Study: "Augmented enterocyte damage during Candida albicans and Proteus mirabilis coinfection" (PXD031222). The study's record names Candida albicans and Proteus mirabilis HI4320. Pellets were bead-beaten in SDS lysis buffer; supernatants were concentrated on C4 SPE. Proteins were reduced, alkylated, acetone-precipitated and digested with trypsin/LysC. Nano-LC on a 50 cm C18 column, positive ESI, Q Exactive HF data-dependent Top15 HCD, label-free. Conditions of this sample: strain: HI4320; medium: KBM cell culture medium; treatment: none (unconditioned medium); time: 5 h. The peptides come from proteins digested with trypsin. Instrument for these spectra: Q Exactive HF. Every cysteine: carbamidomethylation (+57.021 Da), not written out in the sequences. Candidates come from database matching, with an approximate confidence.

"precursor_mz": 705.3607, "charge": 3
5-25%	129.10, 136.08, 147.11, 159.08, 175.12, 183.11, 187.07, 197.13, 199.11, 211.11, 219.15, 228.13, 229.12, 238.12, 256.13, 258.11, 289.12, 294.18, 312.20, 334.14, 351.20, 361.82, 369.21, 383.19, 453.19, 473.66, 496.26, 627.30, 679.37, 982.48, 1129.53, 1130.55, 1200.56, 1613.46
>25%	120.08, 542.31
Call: DAFVGPTLIAFSSEHPGAAAR 0.90
Formula: C95H144N26O29 | Calculated mass: 2113.0593 Da | Mass error: +0.5 ppm | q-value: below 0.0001 | Protein: Large ribosomal subunit protein uL10 (rplJ, B4EYV1) | Taxon: Proteus mirabilis | Measured neutral mass: 2113.060 Da | Order taken from the database: D1-A2, V4-A10, S12-E14, P16-A20
Annotation:
120.08	immonium F
159.08	a2+
175.12	y1+
187.07	b2+
199.11	internal PT
238.12	internal GPT-H2O
256.13	internal GPT
294.18	internal PTL-H2O
312.20	internal PTL
334.14	b3+
369.21	internal GPTL
542.31	y6+
679.37	y7+
982.48	y10+
1129.53	y11+